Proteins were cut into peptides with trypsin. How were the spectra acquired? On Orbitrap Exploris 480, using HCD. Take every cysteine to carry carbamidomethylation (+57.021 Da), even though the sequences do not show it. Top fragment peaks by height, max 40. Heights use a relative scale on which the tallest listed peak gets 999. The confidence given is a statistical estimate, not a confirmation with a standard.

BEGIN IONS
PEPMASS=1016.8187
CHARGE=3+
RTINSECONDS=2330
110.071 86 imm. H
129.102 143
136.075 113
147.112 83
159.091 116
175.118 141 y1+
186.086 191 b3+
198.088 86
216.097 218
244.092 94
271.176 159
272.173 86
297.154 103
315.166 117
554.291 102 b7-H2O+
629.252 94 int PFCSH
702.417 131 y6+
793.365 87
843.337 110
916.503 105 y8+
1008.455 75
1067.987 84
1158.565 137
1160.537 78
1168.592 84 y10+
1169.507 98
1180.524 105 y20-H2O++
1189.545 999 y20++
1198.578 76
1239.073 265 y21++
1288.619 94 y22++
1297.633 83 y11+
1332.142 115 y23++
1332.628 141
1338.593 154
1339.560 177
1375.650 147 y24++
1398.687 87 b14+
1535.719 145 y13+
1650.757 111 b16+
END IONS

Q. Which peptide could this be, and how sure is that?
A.
#1 GGAISSVVPFCSHVDHTEHDVDVIVSER (99%)